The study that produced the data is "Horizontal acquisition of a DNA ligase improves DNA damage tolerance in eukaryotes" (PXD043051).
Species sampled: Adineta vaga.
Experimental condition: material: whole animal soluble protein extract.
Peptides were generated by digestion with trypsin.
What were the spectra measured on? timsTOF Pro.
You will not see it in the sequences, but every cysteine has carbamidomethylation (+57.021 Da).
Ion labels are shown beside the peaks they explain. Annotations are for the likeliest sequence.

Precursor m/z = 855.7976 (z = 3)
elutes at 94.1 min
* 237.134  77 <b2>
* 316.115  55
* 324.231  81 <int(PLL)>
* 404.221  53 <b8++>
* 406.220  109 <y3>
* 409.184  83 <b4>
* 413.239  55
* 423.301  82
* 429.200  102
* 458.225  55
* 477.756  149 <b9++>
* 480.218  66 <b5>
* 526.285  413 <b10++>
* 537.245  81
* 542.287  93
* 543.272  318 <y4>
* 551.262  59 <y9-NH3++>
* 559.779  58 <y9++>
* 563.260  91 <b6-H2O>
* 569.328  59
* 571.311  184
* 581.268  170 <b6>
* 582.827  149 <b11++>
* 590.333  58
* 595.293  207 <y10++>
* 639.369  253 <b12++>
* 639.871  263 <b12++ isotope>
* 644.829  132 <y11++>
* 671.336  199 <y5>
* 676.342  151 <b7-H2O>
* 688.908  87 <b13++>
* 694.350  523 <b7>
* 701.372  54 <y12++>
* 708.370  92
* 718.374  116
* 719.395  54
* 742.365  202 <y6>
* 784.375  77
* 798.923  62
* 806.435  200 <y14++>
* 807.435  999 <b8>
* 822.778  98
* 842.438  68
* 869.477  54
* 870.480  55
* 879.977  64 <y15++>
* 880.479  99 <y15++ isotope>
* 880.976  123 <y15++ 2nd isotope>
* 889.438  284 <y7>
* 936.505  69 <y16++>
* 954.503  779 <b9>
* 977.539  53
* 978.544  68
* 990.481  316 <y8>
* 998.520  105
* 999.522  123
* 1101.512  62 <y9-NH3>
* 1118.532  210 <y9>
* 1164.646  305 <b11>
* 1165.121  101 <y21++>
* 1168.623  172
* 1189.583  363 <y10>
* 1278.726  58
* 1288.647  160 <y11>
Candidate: VHGDATLIFPLLVAQTFAQHMQK
P(correct): 0.99
Alternative assignments: none in contention
Modifications: none
Calculated mass: 2564.3573 Da
Precursor error: +5.3 ppm
Bonds covered: 18 of 22
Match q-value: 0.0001
Order not fixed by the main ion series: V1-H2, G3-D4, M21-K23